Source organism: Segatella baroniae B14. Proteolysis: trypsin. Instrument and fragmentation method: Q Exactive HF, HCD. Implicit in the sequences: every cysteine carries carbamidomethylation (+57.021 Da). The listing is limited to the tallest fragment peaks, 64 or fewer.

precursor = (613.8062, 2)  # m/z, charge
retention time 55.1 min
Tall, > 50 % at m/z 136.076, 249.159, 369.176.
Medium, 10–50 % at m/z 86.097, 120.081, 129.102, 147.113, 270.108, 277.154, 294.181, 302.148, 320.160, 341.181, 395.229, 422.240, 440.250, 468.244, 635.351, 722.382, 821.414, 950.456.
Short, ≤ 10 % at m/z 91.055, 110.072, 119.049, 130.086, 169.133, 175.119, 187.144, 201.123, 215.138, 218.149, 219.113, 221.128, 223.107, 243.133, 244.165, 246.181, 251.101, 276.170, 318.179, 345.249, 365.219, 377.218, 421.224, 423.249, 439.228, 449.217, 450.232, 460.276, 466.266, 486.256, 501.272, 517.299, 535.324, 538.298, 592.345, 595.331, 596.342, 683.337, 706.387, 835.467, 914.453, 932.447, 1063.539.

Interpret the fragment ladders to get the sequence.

Precursor m/z 613.8062 at 2+ works out to 1225.598 Da neutral mass.

y ions in order from the C-terminus, measured from water plus a proton (19.018):
y1 147.113: +128.095 = K
y2 218.149: +71.036 = A
y3 365.219: +147.070 = F
y4 422.240: +57.021 = G
y5 535.324: +113.084 = L/I
y6 592.345: +57.021 = G
y7 706.387: +114.042 = N
y8 821.414: +115.027 = D
y9 950.456: +129.042 = E
y10 1063.539: +113.083 = L/I
Taking the last y ion from MH+ leaves 163.07 = Y

Result: YLEDNGIGFAK, 1225.598 Da (calculated). The masses do not tell L from I, so that choice is not read from the ladders.

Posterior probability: 0.99
Peaks accounted for: {"imm. Y": 136.076, "a2": 249.159, "imm. L/I": 86.097, "y9": 950.456, "y1-H2O": 129.102, "y4": 422.240, "y1": 147.113, "b2": 277.154, "y8": 821.414, "imm. F": 120.081, "y7": 706.387, "int FA": 219.113, "y2": 218.149, "y6": 592.345, "y1-NH3": 130.086, "y10": 1063.539, "y9-H2O": 932.447, "int IGF": 318.179, "y3": 365.219, "int LE-CO": 215.138, "int LE": 243.133, "y2-NH3": 201.123, "y5": 535.324}